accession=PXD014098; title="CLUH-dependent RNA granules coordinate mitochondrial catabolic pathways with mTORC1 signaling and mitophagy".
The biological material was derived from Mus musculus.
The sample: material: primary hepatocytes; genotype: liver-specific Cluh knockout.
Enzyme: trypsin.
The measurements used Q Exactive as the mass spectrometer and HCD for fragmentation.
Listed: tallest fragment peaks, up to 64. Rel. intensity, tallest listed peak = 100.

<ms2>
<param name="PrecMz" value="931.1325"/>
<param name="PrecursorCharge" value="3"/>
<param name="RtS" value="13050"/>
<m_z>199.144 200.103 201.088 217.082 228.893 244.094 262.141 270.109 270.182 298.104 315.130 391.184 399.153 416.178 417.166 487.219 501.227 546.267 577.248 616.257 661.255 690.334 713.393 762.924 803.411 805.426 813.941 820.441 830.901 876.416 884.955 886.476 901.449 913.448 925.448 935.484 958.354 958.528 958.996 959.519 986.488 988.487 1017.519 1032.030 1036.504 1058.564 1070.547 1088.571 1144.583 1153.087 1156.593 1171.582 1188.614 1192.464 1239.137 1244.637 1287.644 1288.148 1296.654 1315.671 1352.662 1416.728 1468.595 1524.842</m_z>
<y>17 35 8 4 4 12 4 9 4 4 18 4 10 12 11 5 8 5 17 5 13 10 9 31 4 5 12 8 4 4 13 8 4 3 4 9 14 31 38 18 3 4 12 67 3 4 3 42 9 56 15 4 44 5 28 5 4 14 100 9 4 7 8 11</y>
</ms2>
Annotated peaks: y_2 at 262.141, y_3 at 391.184, y_5 at 577.248, y_6 at 690.334, y_7 at 803.411, y_9 at 988.487, y_11 at 1156.593, y_13^2 at 713.393, y_14 at 1524.842, y_14^2 at 762.924, y_15^2 at 820.441, y_16^2 at 884.955, y_18^2 at 1032.030, y_19^2 at 1088.571, y_20^2 at 1153.087, y_21^2 at 1188.614, y_22^2 at 1239.137, y_23^2 at 1296.654, b_2 at 200.103, b_3 at 315.130, b_4 at 416.178, b_5 at 487.219, b_6 at 616.257, b_8 at 876.416, y_20-NH3^2 at 1144.583, y_23-H2O^2 at 1287.644, y_23-NH3^2 at 1288.148, b_3-NH3 at 298.104, b_4-NH3 at 399.153, b_18-NH3^2 at 986.488, precursor-NH3^3 at 925.448, int(AE) at 201.088, int(DT) at 217.082, int(QD) at 244.094, int(DTAE) at 417.166
Peptide matches:
* AQDTAELFFEDVRLPANALLGEEN[Deamidated]K (99%)
Modifications: deamidation on N24; Calculated mass: 2790.3712 Da; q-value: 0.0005; Protein: Long-chain specific acyl-CoA dehydrogenase, mitochondrial (Acadl, P51174); Location: 255-279; Taxon: Mus musculus; Order not shown by the fragments: A1-Q2, R13-L14, P15-A16, N17-A18, G21-E22, N24-K25